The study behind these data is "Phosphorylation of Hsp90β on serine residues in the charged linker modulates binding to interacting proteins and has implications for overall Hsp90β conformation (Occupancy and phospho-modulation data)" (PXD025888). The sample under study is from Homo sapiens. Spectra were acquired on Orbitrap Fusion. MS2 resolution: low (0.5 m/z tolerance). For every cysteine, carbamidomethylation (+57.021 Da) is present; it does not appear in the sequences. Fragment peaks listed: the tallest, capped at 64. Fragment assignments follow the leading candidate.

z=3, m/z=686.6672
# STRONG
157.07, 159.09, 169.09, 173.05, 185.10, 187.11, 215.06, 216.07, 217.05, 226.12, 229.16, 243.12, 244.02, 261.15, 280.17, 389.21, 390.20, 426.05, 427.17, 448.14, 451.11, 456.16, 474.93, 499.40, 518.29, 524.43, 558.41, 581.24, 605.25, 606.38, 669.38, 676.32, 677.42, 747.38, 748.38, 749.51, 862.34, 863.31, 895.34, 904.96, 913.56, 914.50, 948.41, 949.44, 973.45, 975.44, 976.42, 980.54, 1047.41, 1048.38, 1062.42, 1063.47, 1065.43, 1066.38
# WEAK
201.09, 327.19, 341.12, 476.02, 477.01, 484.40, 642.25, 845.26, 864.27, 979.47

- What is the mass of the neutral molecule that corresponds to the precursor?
  M = (m/z − 1.00728) × 3 = 2056.980 Da.

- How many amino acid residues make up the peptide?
  Residues: 19.

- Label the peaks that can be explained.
  226.12 [y2]; 389.21 [y3]; 518.29 [y4]; 605.25 [y5]; 676.32 [y6]; 747.38 [y7]; 862.34 [y8]; 975.44 [y9]; 1062.42 [y10]; 215.06 [b2]; 895.34 [b8]; 448.14 [b8^2]; 913.56 [y17-H2O^2]; 1065.43 [b10-H2O]; 187.11 [a2]; 606.38 [y5 isotope]; 677.42 [y6 isotope]; 748.38 [y7 isotope]; 863.31 [y8 isotope]; 976.42 [y9 isotope]; 1066.38 [b10-H2O isotope]

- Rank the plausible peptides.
  VDQSLHTNTSLDAASEYAK(+8.01)
Estimated probability: 99%
Also possible: none

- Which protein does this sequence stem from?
  Neurolysin, mitochondrial (NLN, Q9BYT8), residues 584 to 602.

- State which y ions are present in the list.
  y2, y3, y4, y5, y6, y7, y8, y9 and y10.

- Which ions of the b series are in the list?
  b2 and b8.